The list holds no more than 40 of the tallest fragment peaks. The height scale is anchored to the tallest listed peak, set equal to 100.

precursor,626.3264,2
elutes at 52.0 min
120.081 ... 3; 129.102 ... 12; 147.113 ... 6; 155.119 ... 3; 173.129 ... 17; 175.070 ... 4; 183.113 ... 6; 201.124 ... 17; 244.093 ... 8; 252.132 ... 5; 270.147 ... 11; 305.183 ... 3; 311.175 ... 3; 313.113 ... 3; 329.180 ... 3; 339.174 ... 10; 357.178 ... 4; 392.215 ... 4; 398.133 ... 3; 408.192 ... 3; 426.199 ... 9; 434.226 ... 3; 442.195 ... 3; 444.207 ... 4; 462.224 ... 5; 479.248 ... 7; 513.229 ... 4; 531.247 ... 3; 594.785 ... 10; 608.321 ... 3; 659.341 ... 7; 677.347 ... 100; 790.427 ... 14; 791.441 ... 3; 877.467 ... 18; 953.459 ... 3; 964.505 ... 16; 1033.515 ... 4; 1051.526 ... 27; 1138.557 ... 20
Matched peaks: 147.113 is y1 | 305.183 is y3 | 392.215 is y4 | 479.248 is y5 | 677.347 is y7 | 339.174 is y7²⁺ | 790.427 is y8 | 877.467 is y9 | 964.505 is y10 | 1051.526 is y11 | 1138.557 is y12 | 201.124 is b2 | 462.224 is b5 | 129.102 is y1-H2O | 659.341 is y7-H2O | 1033.515 is y11-H2O | 183.113 is b2-H2O | 270.147 is b3-H2O | 357.178 is b4-H2O | 444.207 is b5-H2O | 173.129 is a2 | 434.226 is a5 | 175.070 is int SS
Rank 1: LSSSSLPTSSSAK (99%)
Modifications: none
Theoretical neutral mass: 1250.6354 Da
Mass error: +2.3 ppm
Source protein: Pentamidine resistance factor, mitochondrial (PNT1, P38969)
Residues: 161-173
Residues whose order the peaks leave open: P7-T8, S11-A12

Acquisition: Source species: Saccharomyces cerevisiae. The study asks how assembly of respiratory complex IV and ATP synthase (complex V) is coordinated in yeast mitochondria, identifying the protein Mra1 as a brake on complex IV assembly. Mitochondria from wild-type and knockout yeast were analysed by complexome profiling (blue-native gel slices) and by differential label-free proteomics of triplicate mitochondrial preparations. Experimental condition: material: mitochondria. Peptides were generated by digestion with trypsin. The instrument in this experiment was Orbitrap Exploris 480.